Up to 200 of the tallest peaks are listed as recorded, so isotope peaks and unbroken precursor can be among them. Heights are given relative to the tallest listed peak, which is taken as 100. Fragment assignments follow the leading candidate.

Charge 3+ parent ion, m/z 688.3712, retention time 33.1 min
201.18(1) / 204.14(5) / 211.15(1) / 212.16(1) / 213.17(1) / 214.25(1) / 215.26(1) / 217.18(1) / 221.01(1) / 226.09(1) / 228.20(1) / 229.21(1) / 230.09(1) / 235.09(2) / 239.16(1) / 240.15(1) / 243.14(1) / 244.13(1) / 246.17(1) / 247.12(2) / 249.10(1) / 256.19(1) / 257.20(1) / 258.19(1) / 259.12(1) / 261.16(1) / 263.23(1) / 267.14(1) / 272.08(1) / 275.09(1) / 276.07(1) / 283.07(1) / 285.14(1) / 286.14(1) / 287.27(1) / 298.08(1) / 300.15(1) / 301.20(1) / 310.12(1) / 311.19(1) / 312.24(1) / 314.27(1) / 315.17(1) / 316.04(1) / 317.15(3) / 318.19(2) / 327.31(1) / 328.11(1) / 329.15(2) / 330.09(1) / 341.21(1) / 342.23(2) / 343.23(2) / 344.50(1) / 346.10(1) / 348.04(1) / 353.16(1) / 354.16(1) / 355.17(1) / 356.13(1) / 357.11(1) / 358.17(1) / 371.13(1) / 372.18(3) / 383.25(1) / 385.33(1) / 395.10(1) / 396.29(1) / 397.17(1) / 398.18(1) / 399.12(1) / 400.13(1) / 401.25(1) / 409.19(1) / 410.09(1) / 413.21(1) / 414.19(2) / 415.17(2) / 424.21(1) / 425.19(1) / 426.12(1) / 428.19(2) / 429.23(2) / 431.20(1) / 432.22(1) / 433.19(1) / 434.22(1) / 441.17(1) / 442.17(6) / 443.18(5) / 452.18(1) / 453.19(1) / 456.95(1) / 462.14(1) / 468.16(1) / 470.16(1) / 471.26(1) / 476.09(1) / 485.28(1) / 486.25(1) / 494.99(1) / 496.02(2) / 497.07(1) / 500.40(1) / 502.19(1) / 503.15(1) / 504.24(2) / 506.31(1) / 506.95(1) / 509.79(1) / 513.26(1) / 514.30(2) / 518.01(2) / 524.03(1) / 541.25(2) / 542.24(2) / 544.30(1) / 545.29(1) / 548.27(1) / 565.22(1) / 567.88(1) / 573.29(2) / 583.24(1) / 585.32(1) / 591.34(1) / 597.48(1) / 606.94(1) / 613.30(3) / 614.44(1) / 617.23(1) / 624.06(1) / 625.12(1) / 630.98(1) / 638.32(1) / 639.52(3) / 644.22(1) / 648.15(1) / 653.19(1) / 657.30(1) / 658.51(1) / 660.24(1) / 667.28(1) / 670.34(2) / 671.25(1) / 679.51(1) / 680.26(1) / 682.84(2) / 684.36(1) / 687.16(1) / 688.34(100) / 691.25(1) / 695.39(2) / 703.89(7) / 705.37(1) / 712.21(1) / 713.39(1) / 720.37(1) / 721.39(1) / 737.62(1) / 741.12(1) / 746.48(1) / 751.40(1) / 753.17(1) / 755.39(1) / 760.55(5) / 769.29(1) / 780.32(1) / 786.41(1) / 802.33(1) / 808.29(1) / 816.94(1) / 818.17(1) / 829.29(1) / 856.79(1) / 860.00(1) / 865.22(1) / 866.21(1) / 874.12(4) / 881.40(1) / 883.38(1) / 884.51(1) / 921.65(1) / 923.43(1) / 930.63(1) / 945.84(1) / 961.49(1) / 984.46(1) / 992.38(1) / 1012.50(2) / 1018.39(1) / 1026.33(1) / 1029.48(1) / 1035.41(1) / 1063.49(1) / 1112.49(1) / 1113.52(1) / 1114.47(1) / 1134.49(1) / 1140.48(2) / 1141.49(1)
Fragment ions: 204.14 = y2 +GK | 317.15 = y3 +I | 431.20 = y4 +N | 544.30 = y5 +I | 657.30 = y6 +L | 329.15 = y6^2 | 786.41 = y7 +E | 923.43 = y8 +H | 228.20 = b2 +RA | 428.19 = b4 +SI | 485.28 = b5 +G | 613.30 = b6 +Q | 769.29 = b8 +VG | 883.38 = b9 +N | 442.17 = b9^2 | 1012.50 = b10 +E | 1140.48 = b11 +Q | 639.52 = b12^2 +H | 703.89 = b13^2 +E | 760.55 = b14^2 +L | 816.94 = b15^2 +I | 874.12 = b16^2 +N | 930.63 = b17^2 +I | 614.44 = b6 iso1 | 1141.49 = b11 iso1
Peptide call: RASIGQVGNEQHELINIGK
Assignment confidence: 99%
Elemental formula: C87H147N29O29
Calculated mass: 2062.0919 Da
Cleavages seen: 14 of 18
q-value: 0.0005
Source protein: Large ribosomal subunit protein uL2 (rplB, P42919)
Residues: 189-207
Specificity: one end was not made by the enzyme

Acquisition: In terms of species, the sample is from Bacillus subtilis subsp. subtilis NCIB 3610 = ATCC 6051 = DSM 10. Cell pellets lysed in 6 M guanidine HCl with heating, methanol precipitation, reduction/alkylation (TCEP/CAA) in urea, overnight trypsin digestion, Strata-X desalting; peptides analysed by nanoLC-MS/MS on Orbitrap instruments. Recorded for this sample: strain: NCIB 3610; material: pellicle biofilm cells; time: 32 h. enzyme=trypsin. The peptide ions were fragmented by HCD. Fragment tolerance: 0.5 m/z.